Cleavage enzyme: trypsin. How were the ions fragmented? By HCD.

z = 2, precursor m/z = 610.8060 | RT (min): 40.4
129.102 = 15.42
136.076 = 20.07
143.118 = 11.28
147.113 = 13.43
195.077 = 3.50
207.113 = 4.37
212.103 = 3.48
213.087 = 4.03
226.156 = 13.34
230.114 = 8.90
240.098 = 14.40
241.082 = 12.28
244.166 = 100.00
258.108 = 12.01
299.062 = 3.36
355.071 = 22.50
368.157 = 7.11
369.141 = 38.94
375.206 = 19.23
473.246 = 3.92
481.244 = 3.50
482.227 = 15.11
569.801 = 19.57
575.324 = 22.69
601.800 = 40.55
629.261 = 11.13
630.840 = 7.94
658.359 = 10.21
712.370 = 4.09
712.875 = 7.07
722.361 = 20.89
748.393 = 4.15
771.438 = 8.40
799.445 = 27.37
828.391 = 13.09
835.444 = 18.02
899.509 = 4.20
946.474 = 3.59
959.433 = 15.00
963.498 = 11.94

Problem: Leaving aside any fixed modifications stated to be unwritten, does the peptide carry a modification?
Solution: Yes, as follows: oxidation on M5.

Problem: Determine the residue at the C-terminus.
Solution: Lysine (K).

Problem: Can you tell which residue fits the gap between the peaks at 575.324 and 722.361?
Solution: With a residue mass of 147.035, methionine (M) with oxidation matches the gap of 147.037.

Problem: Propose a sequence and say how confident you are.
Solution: QEQLM[Oxidation]SLMPK
Match confidence: near certain, 99%
Could also be: none

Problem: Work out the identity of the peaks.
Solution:
y1-H2O: 129.102
y1: 147.113
y2-H2O: 226.156
a2: 230.114
b2-H2O: 240.098
b2-NH3: 241.082
y2: 244.166
b2: 258.108
b3-H2O: 368.157
b3-NH3: 369.141
y3: 375.206
y8-H2O++: 473.246
b4-H2O: 481.244
b4-NH3: 482.227
y5: 575.324
prec-H2O++: 601.800
b5-NH3: 629.261
y6-CH4SO: 658.359
y6: 722.361
b7-H2O: 828.391
y7: 835.444
y8-CH4SO: 899.509
y8-NH3: 946.474
b8-H2O: 959.433
y8: 963.498

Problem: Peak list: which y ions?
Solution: y1, y2, y3, y5, y6, y7 and y8.

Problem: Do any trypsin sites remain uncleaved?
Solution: No missed sites.